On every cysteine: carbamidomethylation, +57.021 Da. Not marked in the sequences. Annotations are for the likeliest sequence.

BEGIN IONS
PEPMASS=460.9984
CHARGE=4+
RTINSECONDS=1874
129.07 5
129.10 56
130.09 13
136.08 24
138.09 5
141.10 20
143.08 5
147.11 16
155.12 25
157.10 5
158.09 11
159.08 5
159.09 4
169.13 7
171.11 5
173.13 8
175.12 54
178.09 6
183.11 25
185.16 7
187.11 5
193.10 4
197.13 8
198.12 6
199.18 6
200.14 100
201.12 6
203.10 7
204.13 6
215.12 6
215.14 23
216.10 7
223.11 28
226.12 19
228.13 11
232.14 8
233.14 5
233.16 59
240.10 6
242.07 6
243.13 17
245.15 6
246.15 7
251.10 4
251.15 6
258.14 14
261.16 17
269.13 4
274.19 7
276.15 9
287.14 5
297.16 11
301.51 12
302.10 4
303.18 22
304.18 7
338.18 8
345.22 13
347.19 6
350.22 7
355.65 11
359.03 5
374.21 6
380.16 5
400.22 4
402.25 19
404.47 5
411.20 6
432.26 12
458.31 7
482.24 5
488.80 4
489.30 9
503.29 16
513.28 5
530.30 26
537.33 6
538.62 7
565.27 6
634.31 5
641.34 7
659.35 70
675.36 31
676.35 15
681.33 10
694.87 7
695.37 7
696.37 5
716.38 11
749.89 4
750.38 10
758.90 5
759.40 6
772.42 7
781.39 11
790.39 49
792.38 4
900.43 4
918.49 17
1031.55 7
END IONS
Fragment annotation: {"y1 +R": 175.12, "y3 +WK": 489.30, "y3^2": 245.15, "y5 +GE": 675.36, "y5^2": 338.18, "y6 +N(+0.98)": 790.39, "y7 +K": 918.49, "y8 +L": 1031.55, "y11^2 +NTA": 659.35, "y12^2 +A": 694.87, "y13^2 +Q": 758.90, "y14^3 +P": 538.62, "b2 +NI": 228.13, "y1-NH3": 158.09, "y13-H2O^2": 749.89, "y13-NH3^2": 750.38, "a2": 200.14, "int(ANT)": 287.14, "int(PQA)": 297.16, "int(N(+0.98)GE)": 302.10, "int(NTAL)": 400.22, "int(PQAN)": 411.20, "imm. W": 159.09, "y12^2+i": 695.37, "y13^2+i": 759.40}
Interpretation: NIPQANTALKN(+0.98)GEWKR
ID confidence: 99%
Modifications: deamidation on N11; Molecular formula: C80H129N25O25; Precursor error: +2.9 ppm; Backbone bonds with an ion: 10 of 15; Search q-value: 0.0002; Order not shown by the fragments: N1-I2, N6-A8, G12-E13, W14-K15

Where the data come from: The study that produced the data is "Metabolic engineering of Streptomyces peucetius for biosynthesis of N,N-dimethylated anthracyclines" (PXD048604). Derived from Streptomyces peucetius subsp. caesius. The protease used was trypsin. Mass spectrometer: Q Exactive HF. Fragmentation method: HCD.